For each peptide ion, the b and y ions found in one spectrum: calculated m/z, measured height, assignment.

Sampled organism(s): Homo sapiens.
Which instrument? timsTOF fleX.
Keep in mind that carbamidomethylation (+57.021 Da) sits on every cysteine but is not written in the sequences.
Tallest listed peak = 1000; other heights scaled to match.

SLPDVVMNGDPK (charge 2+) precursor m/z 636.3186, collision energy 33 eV
mz:760.366 ab:361 (y7)
mz:859.434 ab:164 (y8)
mz:913.445 ab:1000 (b9)
mz:974.461 ab:672 (y9)
mz:1071.514 ab:524 (y10)

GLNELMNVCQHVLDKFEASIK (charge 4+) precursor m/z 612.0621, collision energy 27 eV
mz:787.903 ab:136 (y13^2+)
mz:894.459 ab:625 (y15^2+)
mz:959.979 ab:1000 (y16^2+)
mz:1050.583 ab:273 (y9)

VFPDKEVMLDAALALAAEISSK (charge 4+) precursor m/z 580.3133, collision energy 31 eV
mz:818.462 ab:377 (y8)
mz:866.464 ab:547 (y17^2+)
mz:889.499 ab:434 (y9)
mz:946.470 ab:396 (b8)
mz:1002.583 ab:623 (y10)
mz:1073.620 ab:528 (y11)
mz:1144.657 ab:1000 (y12)
mz:1316.656 ab:660 (b12)

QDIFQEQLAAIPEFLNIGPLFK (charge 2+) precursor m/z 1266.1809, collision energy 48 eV
mz:761.346 ab:625 (b6)
mz:901.551 ab:208 (y8)
mz:1002.489 ab:250 (b8)
mz:1073.526 ab:292 (b9)
mz:1257.647 ab:1000 (b11)

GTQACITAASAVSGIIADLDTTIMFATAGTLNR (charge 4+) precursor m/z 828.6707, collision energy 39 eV
mz:518.203 ab:857 (b5)
mz:631.287 ab:798 (b6)
mz:732.335 ab:333 (b7)
mz:732.400 ab:1000 (y7)
mz:874.409 ab:274 (b9)
mz:950.505 ab:143 (y9)
mz:961.441 ab:726 (b10)
mz:1032.478 ab:262 (b11)
mz:1081.546 ab:940 (y10)
mz:1219.633 ab:262 (y24^2+)
mz:1295.678 ab:143 (y12)